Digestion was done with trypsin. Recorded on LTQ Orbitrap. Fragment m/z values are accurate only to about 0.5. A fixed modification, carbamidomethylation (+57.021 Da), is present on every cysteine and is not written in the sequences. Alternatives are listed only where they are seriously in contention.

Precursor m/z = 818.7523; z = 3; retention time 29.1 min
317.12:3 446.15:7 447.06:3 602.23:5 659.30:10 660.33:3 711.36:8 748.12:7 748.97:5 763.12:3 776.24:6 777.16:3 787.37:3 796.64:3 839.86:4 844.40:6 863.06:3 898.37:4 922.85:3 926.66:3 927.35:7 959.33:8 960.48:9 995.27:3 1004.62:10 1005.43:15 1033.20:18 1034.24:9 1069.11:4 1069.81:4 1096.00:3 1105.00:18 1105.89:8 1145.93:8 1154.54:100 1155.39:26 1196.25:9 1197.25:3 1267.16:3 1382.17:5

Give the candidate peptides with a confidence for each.
IGYITDLSGLYADIDGQGGVEAVK
Assignment confidence: firm
Other candidates: nothing close

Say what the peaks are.
317.12 [y3] | 446.15 [y4] | 602.23 [y6] | 659.30 [y7] | 660.33 [y7 iso1] | 711.36 [y14 2+] | 776.24 [b7] | 777.16 [b7 iso1] | 787.37 [y8] | 839.86 [y17 2+] | 844.40 [y9] | 898.37 [b17 2+] | 959.33 [y10] | 1004.62 [y20 2+] | 1005.43 [a10 or b20 2+] | 1033.20 [b10] | 1034.24 [b10 iso1] | 1096.00 [b22-H2O 2+] | 1105.00 [b22 2+] | 1145.93 [b23-H2O 2+ or b23-NH3 2+] | 1154.54 [b23 2+] | 1196.25 [b11] | 1197.25 [b11 iso1]

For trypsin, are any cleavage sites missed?
Missed sites: 0.

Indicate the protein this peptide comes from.
ABC transporter permease (C0Q88_01180, A0A2N4TUG7, Ralstonia pickettii), residues 33 to 56 (not unique: other genes encoding it, 2).

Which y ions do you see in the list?
y3, y4, y6, y7, y8, y9, y10, y14, y17 and y20.

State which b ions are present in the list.
b7, b10, b11, b17, b22 and b23.